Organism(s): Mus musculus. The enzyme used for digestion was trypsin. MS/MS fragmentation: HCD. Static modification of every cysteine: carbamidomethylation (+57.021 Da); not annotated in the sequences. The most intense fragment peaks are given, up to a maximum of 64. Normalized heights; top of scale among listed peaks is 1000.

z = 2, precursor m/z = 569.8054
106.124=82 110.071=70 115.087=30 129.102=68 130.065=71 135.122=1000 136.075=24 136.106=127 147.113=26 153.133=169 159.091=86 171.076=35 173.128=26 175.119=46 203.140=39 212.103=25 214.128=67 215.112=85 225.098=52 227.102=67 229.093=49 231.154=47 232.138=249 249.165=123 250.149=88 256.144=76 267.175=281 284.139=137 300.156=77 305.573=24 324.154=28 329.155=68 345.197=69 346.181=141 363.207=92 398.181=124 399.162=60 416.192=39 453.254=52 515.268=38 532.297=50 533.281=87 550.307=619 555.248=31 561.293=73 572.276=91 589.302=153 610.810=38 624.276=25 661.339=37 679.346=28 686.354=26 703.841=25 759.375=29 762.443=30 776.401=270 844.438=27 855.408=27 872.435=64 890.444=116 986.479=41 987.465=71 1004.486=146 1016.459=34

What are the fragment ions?
135.122 y1-H2O+
550.307 y4+
267.175 y2+
776.401 y6+
232.138 b2-NH3+
153.133 y1+
589.302 b5+
1004.486 y8+
346.181 b3-NH3+
284.139 internal PW
136.106 y1-NH3+
398.181 internal PWN
249.165 b2+
890.444 y7+
363.207 b3+
572.276 b5-NH3+
250.149 y2-NH3+
533.281 y4-NH3+
159.091 Imm-W
256.144 internal PW-CO
561.293 parent-NH3++
987.465 y8-NH3+
345.197 b3-H2O+
227.102 internal PE
872.435 b7+
453.254 y3+
532.297 y4-H2O+
229.093 internal NN
231.154 b2-H2O+
986.479 b8+
661.339 y5-H2O+
759.375 y6-NH3+
679.346 y5+
324.154 internal PEP
855.408 b7-NH3+
844.438 a7+
686.354 b6+
212.103 internal NP
624.276 internal PEPWN

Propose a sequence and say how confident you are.
K[+6.0201]NNPEPWNK[+6.0201]
Reliability: 0.99